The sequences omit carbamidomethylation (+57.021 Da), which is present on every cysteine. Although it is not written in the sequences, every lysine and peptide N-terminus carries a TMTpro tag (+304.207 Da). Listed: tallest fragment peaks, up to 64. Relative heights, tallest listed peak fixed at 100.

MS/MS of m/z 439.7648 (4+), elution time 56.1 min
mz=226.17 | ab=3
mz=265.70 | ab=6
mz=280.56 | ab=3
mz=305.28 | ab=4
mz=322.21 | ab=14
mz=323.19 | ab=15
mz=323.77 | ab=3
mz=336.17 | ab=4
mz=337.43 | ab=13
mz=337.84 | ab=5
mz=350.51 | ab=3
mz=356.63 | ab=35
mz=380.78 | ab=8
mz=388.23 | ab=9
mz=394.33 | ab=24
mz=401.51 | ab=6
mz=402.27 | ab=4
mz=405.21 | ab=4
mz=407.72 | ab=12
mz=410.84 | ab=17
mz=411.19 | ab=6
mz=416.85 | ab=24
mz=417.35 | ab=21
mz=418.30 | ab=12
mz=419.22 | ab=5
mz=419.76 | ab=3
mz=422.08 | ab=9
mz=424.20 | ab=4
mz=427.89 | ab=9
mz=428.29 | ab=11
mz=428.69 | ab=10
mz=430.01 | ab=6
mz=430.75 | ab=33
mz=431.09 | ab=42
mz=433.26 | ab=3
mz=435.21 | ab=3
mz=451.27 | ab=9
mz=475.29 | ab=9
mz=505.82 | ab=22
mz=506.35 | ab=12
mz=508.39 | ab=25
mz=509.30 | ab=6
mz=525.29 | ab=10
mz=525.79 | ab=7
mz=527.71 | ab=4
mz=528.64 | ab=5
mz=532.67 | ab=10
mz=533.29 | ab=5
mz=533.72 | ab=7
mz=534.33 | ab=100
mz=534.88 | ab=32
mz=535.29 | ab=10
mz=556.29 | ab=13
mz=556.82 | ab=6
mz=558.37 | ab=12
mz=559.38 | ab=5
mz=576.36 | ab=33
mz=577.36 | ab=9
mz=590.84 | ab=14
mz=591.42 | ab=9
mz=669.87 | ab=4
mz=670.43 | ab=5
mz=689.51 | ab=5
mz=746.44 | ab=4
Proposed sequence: IGTIGHIDHGK (confidence 99%)
Mods: only the fixed ones
Formula: C66[13C]14H132N18[15N]4O21
Monoisotopic mass: 1755.0288 Da
Explained intensity: 45%
Bond coverage: 8 of 10
Source protein: Elongation factor Tu (tuf, A0A291QDM5)
Peptide ends: one end was not made by the enzyme
Order not fixed by the main ion series: H6-D8
Interpreted peaks: y3(2+) at 323.19; y7(3+) at 356.63; y8(3+) at 394.33; y9(3+) or y5-H2O(2+) at 428.29; y1 at 451.27; b2 at 475.29; y6(2+) at 505.82; y2 at 508.39; y2 iso1 at 509.30; y7(2+) at 534.33; b8(2+) at 556.29; b3-H2O at 558.37; b3-H2O iso1 at 559.38; b3 at 576.36; b3 iso1 at 577.36; y8(2+) at 590.84; y10(2+) at 669.87; b4 at 689.51; b5 at 746.44

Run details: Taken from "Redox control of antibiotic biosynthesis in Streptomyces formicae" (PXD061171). The sample originates from Streptomyces formicae. Recorded for this sample: material: whole-cell biomass; medium: SFM agar; time: 5 days growth. The digestion used trypsin. Which instrument and fragmentation? Orbitrap Eclipse and CID. The fragment scans are low resolution (about ±0.5 m/z).